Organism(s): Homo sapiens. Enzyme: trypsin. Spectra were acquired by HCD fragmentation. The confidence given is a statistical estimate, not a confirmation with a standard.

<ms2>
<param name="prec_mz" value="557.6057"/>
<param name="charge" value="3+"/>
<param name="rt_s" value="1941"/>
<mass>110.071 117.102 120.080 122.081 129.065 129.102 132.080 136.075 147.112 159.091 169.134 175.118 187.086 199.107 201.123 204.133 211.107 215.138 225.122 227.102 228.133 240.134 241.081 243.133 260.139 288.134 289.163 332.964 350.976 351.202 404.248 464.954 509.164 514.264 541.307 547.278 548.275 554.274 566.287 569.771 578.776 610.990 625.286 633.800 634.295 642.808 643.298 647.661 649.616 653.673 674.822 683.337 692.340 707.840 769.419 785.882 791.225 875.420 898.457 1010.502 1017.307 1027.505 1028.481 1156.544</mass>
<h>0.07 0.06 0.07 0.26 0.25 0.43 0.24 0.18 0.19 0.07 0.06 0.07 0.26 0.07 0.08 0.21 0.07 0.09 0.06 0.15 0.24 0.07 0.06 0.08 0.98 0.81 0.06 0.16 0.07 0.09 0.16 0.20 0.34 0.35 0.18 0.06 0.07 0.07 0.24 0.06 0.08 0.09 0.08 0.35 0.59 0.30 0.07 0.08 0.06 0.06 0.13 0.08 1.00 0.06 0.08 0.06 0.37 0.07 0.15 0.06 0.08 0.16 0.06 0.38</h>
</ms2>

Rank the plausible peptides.
* TWVQEEEDIHKEK, probability 0.99

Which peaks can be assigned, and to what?
mz,ion
110.071,immonium H
129.102,y1-H2O
147.112,y1
159.091,immonium W
228.133,int. VQ
260.139,a2
288.134,b2
404.248,y3
514.264,y8++
541.307,y4
569.771,y9-H2O++
578.776,y9++
625.286,b10-H2O++
633.800,y10-H2O++
642.808,y10++
683.337,y11-H2O++
692.340,y11++
769.419,y6
898.457,y7
1027.505,y8
1156.544,y9